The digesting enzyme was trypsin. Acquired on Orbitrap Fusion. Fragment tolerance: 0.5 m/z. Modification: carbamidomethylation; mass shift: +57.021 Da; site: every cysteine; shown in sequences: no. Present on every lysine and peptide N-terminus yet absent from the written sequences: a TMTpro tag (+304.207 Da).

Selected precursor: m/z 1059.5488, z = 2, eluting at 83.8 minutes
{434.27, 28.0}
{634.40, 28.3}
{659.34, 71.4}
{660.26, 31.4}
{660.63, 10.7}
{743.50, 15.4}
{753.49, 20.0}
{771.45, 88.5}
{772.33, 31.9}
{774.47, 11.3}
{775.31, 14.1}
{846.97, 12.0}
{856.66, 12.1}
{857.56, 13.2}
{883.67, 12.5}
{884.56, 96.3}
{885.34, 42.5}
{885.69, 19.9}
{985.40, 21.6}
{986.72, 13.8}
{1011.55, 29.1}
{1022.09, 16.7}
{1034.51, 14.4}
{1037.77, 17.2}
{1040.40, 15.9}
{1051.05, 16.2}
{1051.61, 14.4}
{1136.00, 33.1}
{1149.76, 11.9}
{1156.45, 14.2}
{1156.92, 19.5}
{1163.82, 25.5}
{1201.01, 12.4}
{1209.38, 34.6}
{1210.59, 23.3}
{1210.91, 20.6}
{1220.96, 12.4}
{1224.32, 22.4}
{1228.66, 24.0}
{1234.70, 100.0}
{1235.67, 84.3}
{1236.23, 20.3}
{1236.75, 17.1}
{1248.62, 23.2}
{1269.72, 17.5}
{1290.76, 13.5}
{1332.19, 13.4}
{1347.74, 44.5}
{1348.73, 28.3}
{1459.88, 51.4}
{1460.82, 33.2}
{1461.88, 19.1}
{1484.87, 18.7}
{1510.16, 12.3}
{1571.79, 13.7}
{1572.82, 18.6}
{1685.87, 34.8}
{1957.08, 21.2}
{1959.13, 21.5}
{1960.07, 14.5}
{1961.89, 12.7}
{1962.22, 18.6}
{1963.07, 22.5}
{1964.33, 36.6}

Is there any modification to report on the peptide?
No, none to report.

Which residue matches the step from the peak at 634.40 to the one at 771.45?
The separation is 137.05, consistent with histidine (H) at residue mass 137.06.

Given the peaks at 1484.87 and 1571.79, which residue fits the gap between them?
Subtraction gives 86.92, which matches the residue mass of serine (S) (87.03).

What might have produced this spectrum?
ELSHLPSLYDYSAYR (firm, 99%)

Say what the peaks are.
659.34 [y5], 774.47 [y6], 1234.70 [y10], 1347.74 [y11], 1484.87 [y12], 1571.79 [y13], 434.27 [b1], 634.40 [b3], 771.45 [b4], 884.56 [b5], 1459.88 [b10], 753.49 [b4-H2O], 743.50 [a4], 660.26 [y5 iso1], 772.33 [b4 iso1], 1235.67 [y10 iso1], 1348.73 [y11 iso1], 1460.82 [b10 iso1]

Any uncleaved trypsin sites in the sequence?
None.